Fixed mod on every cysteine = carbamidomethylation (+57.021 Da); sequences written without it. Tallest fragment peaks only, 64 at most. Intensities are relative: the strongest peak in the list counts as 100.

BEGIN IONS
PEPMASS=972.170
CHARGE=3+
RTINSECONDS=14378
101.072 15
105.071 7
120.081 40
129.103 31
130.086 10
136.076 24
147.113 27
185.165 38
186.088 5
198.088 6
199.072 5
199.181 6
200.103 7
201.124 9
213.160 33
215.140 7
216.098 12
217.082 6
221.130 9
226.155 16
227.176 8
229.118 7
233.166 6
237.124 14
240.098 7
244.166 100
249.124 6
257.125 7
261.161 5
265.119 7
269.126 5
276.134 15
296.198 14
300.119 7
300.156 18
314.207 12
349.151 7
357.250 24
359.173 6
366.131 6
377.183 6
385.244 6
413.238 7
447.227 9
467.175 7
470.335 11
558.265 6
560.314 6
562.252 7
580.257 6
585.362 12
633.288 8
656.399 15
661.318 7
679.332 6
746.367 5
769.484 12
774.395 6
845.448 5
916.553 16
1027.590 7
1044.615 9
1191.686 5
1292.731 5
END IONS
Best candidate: VLTYSDLANTAQQSETFQFLADILPK at M+1
P(correct): 90%
Modified residues: none
Molecular formula: C132H205N31O43
Calculated mass: 2912.4808 Da
Share of listed intensity explained: 90%
Protein's organism: Homo sapiens
Precursor neutral mass: 2913.488 Da (M+1 peak)
Residues the ladder does not order: V1-L2, Y4-D6, L7-E15
What each peak is: Q immonium at 101.072, F immonium at 120.081, y(1)-H2O at 129.103, y(1)-NH3 at 130.086, Y immonium at 136.076, y(1) at 147.113, a(2) at 185.165, internal-AN at 186.088, internal-NT-H2O at 198.088, internal-SE-H2O at 199.072, internal-IL-CO at 199.181, internal-AQ at 200.103, internal-DL-CO at 201.124, b(2) at 213.160, internal-LT at 215.140, internal-NT at 216.098, internal-SE at 217.082, internal-TF-CO at 221.130, y(2)-H2O at 226.155, internal-IL at 227.176, internal-DL at 229.118, internal-FL-CO at 233.166, internal-TY-CO at 237.124, y(2) at 244.166, internal-TF at 249.124, internal-QQ at 257.125, internal-FL at 261.161, internal-TY at 265.119, internal-FQ at 276.134, b(3)-H2O at 296.198, internal-DLA at 300.156, b(3) at 314.207, y(3) at 357.250, internal-TFQ-H2O at 359.173, internal-YSD at 366.131, internal-TFQ at 377.183, y(7) 2+ at 385.244, internal-LADI at 413.238, internal-FLAD at 447.227, internal-TYSD at 467.175, y(4) at 470.335, y(5) at 585.362, y(6) at 656.399, b(6)-H2O at 661.318, b(6) at 679.332, y(7) at 769.484, b(8)-H2O at 845.448, y(8) at 916.553, y(9)-NH3 at 1027.590, y(9) at 1044.615, y(10) at 1191.686, y(11) at 1292.731

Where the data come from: organism=Homo sapiens. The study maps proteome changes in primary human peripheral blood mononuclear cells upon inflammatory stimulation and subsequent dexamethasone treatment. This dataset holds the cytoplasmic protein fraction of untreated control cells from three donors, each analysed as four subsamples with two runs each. Experimental condition: material: peripheral blood mononuclear cells; treatment: untreated control; extract: cytoplasmic proteins; method: LC-MS/MS, Q Exactive. Protease used: trypsin. Precursor fragmentation: HCD.